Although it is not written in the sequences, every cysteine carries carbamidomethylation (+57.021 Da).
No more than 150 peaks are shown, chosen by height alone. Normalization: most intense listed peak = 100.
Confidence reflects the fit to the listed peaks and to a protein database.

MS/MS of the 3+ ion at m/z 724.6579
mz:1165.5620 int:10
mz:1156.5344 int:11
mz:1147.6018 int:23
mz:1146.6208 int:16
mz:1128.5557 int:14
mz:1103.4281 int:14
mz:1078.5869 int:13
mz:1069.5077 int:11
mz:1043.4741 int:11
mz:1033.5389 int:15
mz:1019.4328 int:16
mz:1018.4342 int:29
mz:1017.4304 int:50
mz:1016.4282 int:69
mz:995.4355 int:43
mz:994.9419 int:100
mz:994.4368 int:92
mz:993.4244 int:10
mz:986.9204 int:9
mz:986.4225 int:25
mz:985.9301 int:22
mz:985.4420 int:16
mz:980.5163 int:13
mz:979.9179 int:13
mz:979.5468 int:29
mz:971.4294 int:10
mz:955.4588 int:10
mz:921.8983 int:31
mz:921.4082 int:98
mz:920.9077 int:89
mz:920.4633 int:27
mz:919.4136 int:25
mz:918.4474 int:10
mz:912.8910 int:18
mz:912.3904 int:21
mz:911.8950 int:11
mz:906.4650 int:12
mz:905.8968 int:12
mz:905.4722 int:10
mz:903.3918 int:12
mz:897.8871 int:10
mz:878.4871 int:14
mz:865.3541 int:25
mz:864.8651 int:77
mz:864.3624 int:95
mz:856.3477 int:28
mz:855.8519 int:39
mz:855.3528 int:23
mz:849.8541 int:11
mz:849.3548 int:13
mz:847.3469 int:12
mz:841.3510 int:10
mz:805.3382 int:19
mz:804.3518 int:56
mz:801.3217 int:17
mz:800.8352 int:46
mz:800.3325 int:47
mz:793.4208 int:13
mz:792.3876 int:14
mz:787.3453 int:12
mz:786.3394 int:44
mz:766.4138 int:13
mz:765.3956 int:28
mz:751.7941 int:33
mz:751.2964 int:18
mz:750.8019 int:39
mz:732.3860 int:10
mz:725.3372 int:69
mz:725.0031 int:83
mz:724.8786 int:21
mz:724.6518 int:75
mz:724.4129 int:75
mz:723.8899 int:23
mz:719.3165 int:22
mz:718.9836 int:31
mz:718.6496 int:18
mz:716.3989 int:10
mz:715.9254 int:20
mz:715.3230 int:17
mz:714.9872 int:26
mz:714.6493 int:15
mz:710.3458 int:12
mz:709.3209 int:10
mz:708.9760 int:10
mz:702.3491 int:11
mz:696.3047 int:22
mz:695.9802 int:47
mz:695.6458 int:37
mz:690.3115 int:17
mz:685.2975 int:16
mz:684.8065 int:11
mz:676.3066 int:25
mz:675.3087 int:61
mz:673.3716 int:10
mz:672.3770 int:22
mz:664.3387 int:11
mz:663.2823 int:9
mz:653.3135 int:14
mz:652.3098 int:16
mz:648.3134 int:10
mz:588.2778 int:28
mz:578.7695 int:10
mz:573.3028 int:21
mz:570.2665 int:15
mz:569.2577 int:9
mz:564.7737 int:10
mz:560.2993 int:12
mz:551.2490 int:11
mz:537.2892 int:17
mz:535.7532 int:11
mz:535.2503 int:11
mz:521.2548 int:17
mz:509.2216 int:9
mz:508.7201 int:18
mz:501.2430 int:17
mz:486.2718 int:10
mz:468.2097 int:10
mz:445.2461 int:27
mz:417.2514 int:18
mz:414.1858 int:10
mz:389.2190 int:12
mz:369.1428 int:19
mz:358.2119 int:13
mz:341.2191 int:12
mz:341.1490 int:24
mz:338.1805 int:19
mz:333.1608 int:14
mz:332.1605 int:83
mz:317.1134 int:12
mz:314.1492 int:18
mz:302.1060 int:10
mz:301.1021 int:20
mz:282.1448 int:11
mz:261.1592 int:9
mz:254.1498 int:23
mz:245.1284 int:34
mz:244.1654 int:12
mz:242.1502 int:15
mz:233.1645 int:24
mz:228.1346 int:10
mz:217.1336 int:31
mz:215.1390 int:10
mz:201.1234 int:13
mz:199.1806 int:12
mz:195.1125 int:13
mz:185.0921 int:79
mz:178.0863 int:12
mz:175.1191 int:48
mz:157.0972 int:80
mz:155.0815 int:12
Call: no reliable match

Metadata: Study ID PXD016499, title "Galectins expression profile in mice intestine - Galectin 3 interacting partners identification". The sample material stems from Mus musculus. Conditions of this sample: strain: C57BL/6; material: jejunum enterocytes. Proteolytic enzyme: trypsin. For these spectra the fragmentation method was HCD.